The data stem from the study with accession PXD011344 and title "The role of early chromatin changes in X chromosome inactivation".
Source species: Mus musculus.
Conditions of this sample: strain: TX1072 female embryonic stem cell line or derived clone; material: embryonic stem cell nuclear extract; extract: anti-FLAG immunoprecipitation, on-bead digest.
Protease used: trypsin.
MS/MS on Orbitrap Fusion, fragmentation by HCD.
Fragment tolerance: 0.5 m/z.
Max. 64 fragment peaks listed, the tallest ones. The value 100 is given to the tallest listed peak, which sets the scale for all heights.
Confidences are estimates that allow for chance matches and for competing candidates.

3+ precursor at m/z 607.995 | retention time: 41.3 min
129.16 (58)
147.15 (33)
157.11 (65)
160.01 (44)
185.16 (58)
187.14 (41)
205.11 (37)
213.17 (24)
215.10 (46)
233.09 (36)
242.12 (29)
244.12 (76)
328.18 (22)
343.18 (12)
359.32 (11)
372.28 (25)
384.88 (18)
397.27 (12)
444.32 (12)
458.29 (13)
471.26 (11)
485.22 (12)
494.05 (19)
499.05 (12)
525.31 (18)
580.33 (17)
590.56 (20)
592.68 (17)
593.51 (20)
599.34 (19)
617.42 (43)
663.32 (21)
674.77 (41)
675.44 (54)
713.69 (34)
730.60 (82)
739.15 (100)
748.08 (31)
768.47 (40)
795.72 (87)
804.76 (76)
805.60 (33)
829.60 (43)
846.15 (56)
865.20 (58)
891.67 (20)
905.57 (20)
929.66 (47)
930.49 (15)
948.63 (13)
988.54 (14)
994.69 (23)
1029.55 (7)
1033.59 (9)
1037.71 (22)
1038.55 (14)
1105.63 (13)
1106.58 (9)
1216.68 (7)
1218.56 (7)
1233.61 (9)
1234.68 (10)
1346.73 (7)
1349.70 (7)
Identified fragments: y1-H2O at 129.16 | y1 at 147.15 | a2 at 205.11 | b2-H2O at 215.10 | b2 at 233.09 | y2 at 244.12 | b3-H2O at 328.18 | y3 at 372.28 | y6 2+ at 384.88 | y4 at 485.22 | y10 2+ at 617.42 | y11 2+ at 674.77 | y12 2+ at 739.15 | y6 at 768.47 | y13 2+ at 795.72 | b14-H2O 2+ at 829.60 | y14 2+ at 846.15 | y7 at 905.57 | y8 at 1033.59 | y10-NH3 at 1216.68 | y10 at 1233.61
Best match: MTIQDSLQHPWIKPK
Est. probability: 99%
Mods: none | Share of listed intensity explained: 43% | Bonds covered: 12 of 14 | Species: Mus musculus | Observed mass: 1820.963 Da | Order not shown by the fragments: S6-L7, P10-W11